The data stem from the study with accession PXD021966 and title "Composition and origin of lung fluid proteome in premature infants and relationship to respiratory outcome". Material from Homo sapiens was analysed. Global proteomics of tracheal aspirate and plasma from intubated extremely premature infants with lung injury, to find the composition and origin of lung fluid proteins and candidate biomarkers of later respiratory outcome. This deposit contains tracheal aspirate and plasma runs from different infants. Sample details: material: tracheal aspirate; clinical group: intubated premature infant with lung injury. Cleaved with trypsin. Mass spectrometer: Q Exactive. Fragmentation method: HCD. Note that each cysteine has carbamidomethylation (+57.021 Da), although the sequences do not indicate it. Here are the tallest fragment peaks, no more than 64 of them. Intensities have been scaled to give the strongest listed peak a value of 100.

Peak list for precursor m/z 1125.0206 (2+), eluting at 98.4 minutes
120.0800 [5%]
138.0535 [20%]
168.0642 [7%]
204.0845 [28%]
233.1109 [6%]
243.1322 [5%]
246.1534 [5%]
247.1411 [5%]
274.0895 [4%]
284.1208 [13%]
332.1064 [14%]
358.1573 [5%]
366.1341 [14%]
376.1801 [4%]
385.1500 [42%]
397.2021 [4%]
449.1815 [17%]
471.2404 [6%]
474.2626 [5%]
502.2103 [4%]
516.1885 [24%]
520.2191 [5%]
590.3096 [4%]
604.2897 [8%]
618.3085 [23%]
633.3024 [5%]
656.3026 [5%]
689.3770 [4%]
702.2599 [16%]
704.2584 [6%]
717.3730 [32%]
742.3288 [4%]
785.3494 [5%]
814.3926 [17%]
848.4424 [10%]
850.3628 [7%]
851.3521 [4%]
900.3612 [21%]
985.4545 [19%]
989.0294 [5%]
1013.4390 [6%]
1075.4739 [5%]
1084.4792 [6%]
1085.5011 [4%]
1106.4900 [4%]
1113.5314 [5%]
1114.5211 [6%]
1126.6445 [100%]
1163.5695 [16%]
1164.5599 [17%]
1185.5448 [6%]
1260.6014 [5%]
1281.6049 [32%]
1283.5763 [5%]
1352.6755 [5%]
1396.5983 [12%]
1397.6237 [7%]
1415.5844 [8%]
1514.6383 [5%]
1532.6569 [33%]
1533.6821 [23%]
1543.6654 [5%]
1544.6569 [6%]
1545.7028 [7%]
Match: FVIEEVPGELMQEDLATDDV 90%
Formula: C98H153N21O37S
Mass error: -8.5 ppm
Bond coverage: 7 of 19
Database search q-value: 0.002
Measured neutral mass: 2248.027 Da
Annotation: 1532.6569 -> y14, 717.3730 -> b6, 618.3085 -> b5, 449.1815 -> y4, 233.1109 -> y2, 520.2191 -> y5, 633.3024 -> y6, 120.0800 -> imm. F, 1514.6383 -> y14-18, 247.1411 -> b2, 502.2103 -> y5-18, 590.3096 -> a5, 689.3770 -> a6